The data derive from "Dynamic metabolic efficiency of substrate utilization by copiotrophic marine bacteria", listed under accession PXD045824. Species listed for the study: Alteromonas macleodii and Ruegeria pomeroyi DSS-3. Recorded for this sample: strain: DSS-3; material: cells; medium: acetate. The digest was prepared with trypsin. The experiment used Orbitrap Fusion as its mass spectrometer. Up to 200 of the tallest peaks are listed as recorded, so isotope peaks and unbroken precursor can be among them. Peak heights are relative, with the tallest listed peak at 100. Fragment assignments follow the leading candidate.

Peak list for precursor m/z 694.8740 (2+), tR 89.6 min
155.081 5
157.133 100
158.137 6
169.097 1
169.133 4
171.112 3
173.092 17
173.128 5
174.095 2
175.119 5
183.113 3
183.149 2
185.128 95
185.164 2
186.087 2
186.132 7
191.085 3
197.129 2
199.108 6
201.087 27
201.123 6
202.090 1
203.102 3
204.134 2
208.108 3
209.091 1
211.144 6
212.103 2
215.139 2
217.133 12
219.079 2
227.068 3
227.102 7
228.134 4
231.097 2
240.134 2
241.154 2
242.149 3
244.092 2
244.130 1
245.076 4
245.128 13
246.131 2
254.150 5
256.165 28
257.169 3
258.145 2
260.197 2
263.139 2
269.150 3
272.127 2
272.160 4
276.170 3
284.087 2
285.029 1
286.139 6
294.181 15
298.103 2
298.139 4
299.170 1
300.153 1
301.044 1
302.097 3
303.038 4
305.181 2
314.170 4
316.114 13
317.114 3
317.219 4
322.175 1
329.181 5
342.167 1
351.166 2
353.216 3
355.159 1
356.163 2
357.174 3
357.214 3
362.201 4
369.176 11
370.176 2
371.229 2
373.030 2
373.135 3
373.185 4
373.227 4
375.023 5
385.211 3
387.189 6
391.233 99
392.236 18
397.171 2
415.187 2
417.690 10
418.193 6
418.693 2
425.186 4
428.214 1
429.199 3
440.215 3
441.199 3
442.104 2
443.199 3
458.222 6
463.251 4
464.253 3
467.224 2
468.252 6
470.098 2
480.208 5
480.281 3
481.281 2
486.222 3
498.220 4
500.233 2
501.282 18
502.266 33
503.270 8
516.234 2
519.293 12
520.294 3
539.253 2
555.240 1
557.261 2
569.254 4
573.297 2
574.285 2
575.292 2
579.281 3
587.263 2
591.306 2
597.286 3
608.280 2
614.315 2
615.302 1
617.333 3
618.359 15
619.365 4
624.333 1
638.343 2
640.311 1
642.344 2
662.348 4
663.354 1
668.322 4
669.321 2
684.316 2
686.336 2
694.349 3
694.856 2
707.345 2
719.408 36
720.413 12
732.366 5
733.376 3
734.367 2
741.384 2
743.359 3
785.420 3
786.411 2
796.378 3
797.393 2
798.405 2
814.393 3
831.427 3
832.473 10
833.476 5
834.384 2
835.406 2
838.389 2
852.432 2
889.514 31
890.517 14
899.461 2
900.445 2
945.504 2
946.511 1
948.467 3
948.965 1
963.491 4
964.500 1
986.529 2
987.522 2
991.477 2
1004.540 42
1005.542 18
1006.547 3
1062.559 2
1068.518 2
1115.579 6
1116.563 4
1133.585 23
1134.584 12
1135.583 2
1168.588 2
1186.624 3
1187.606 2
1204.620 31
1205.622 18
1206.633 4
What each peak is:
- y2 +FK, 294.181
- y3 +P, 391.233
- y4 +Q, 519.293
- y5 +V, 618.359
- y6 +T, 719.408
- y8 +GL, 889.514
- y9 +D, 1004.540
- y10 +E, 1133.585
- y11 +A, 1204.620
- b2 +AL, 185.128
- b3 +A, 256.165
- b4 +E, 385.211
- b5 +D, 500.233
- b6 +G, 557.261
- y2-H2O, 276.170
- y4-H2O, 501.282
- y4-NH3, 502.266
- y9-H2O, 986.529
- y10-H2O, 1115.579
- y10-NH3, 1116.563
- a2, 157.133
- a4, 357.214
- int GL, 171.112
- int AE-CO, 173.092
- int TV-CO, 173.128
- int TV-H2O, 183.113
- int LT-H2O, 197.129
- int AE, 201.087
- int TV, 201.123
- int LT, 215.139
- int PF-CO, 217.133
- int ED-H2O, 227.068
- int VQ, 228.134
- int ED, 245.076
- int PF, 245.128
- int GLT-H2O, 254.150
- int GLT, 272.160
- int EDG-H2O, 284.087
- int DGL, 286.139
- int AED-H2O, 298.103
- int EDG, 302.097
- int LAE, 314.170
- int AED, 316.114
- int TVQ, 329.181
- int GLTV, 371.229
- int AEDG, 373.135
- int QPF, 373.185
- int DGLT, 387.189
- int LAED, 429.199
- a2 iso1, 158.137
- int AE-CO iso1, 174.095
- b2 iso1, 186.132
- int AE iso1, 202.090
- int PF iso1, 246.131
- b3 iso1, 257.169
- int AED iso1, 317.114
- y3 iso1, 392.236
- y4-NH3 iso1, 503.270
- y4 iso1, 520.294
- y5 iso1, 619.365
- y6 iso1, 720.413
- y8 iso1, 890.517
- y9 iso1, 1005.542
- y9 iso2, 1006.547
- y10 iso1, 1134.584
- y10 iso2, 1135.583
- y11 iso1, 1205.622
- y11 iso2, 1206.633
Best hit: ALAEDGLTVQPFK
Est. probability: 99%
Could also be: none found
Calculated monoisotopic mass: 1387.7347 Da | Precursor mass error: -0.9 ppm | Intensity explained: 72% | Cleavages seen: 10 of 12 | Precursor neutral mass: 1387.733 Da
Likely interfering peptide: AIPEALNGHDVMGLAQTGTGK [z=3] - y2 204.134, y3 305.181, y4 362.201, y5 463.251, y6 591.306, y7 662.348, y10 963.491, y11 1062.559